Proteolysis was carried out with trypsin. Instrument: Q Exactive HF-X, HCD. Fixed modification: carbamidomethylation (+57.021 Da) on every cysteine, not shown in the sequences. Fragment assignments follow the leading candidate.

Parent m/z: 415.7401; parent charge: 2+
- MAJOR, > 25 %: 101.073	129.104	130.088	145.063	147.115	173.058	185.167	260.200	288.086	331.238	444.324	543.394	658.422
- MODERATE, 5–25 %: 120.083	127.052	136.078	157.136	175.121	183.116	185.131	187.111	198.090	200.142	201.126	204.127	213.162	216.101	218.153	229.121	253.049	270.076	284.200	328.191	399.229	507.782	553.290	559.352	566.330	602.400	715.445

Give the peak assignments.
147.115 y1, 260.200 y2, 331.238 y3, 444.324 y4, 543.394 y5, 658.422 y6, 715.445 y7, 173.058 b2, 288.086 b3, 129.104 y1-H2O, 130.088 y1-NH3, 270.076 b3-H2O, 145.063 a2, 157.136 internal-LA-CO, 185.131 internal-LA, 185.167 internal-VL-CO, 213.162 internal-VL, 284.200 internal-VLA, 328.191 internal-DVL, 399.229 internal-DVLA

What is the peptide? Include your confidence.
DGDVLAIK
Confidence: confident, 99%
Lower-ranked matches: none

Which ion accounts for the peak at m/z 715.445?
m/z 715.445 corresponds to y7, i.e. the last 7 residues (GDVLAIK), charge 1+.

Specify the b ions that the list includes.
b2 and b3.